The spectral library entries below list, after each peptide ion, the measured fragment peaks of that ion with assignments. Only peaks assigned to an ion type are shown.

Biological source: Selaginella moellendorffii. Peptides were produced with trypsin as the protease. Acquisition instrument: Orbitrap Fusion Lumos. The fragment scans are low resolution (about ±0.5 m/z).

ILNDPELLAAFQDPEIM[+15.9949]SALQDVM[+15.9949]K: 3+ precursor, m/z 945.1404
(892.87,100) (y15++)
(908.79,64) (b8)
(1050.87,51) (b10)
(755.18,50) (y13++)
(819.37,49) (y14++)
(909.78,39) (b8 iso1)
(979.65,34) (b9)
(1325.94,34) (b12)
(697.68,32) (y12++)
(1020.17,29) (y18++)
(1051.86,29) (b10 iso1)
(907.61,24) (y8)
(508.49,20) (y4)
(1163.74,20) (b21++)
(749.57,19) (y6)
(1393.98,19) (y12)
(1326.96,19) (b12 iso1)
(963.69,19) (y17++)
(795.59,18) (b7)
(1054.81,18) (y9)
(1197.84,17) (b11)
(980.81,14) (b9 iso1)
(636.51,13) (y5)
(1395.02,13) (y12 iso1)
Estimated confidence: 99%

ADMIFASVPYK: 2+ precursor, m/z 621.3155
(811.66,100) (y7)
(407.36,40) (y3)
(812.61,34) (y7 iso1)
(664.53,31) (y6)
(506.48,29) (y4)
(817.56,28) (b8-H2O)
(612.61,28) (precursor-H2O++)
(736.51,24) (b7)
(578.43,22) (b5)
(593.50,21) (y5)
(835.60,21) (b8)
(431.28,19) (b4)
(649.47,14) (b6)
(924.74,13) (y8)
(818.55,13) (b8-H2O iso1)
(528.56,12) (y9++)
(665.50,10) (y6 iso1)
(318.16,10) (b3)
(403.38,10) (a4)
(594.55,9) (y5 iso1)
(836.67,7) (b8 iso1)
(507.48,7) (y4 iso1)
(408.37,7) (y3 iso1)
(1055.75,7) (y9)
(718.50,6) (b7-H2O)
(925.80,6) (y8 iso1)
(737.50,5) (b7 iso1)
(793.57,4) (y7-H2O)
(413.38,4) (b4-H2O)
(579.47,4) (b5 iso1)
(650.54,4) (b6 iso1)
(1056.75,3) (y9 iso1)
(432.35,3) (b4 iso1)
Estimated confidence: 99%

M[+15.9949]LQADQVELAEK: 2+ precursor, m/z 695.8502
(687.20,100) (precursor-H2O++)
(1002.74,51) (y9)
(931.72,34) (y8)
(1130.90,32) (y10)
(460.30,18) (b4 or y4)
(1131.92,17) (y10 iso1)
(1003.78,17) (y9 iso1)
(389.37,14) (b3)
(932.70,13) (y8 iso1)
(816.60,12) (y7)
(589.48,11) (y5)
(1115.73,11) (b10)
(1244.85,9) (b11)
(1044.79,9) (b9)
(575.40,8) (b5)
(802.54,6) (b7)
(347.33,6) (y3)
(1113.82,6) (y10-NH3)
(590.43,5) (y5 iso1)
Estimated confidence: 99%